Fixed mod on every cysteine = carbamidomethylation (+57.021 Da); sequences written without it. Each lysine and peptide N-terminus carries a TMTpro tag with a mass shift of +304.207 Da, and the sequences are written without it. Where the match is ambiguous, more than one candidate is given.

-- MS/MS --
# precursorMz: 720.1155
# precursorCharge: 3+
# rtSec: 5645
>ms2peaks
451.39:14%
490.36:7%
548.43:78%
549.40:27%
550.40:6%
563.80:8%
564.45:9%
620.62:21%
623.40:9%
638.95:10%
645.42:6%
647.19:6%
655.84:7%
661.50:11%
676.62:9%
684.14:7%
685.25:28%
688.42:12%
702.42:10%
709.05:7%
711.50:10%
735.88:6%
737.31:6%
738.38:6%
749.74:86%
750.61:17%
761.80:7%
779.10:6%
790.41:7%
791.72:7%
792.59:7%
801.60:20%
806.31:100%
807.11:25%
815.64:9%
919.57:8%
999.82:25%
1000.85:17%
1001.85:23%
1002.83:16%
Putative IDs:
1) KIEFIEELPK - almost certain
Formula: C83[13C]21H171N15[15N]6O26
Mass error: +0.7 ppm
Bond coverage: 7 of 9
Source protein: Acyl-coenzyme A synthetase ACSM3, mitochondrial (Acsm3, Q6SKG1)
Position in protein: 552-561
Taxon: Rattus norvegicus
Neutral mass: 2157.325 Da
Ion assignments:
- y1, 451.39
- y2, 548.43
- y3, 661.50
- y4, 790.41
- y5, 919.57
- y9^2, 711.50
- b3^2, 490.36
- b5^2, 620.62
- b6^2, 685.25
- b7^2, 749.74
- b8^2, 806.31
- y2+i, 549.40

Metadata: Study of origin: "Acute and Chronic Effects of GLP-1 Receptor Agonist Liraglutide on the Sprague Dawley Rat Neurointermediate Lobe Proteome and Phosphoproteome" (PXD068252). The sample is from Rattus norvegicus. Conditions of this sample: material: neurointermediate lobe of pituitary; strain: Sprague Dawley; fraction: 10. The peptides come from proteins digested with trypsin. Precursors were fragmented using CID; instrument: Orbitrap Fusion Lumos. Fragment tolerance: 0.5 m/z.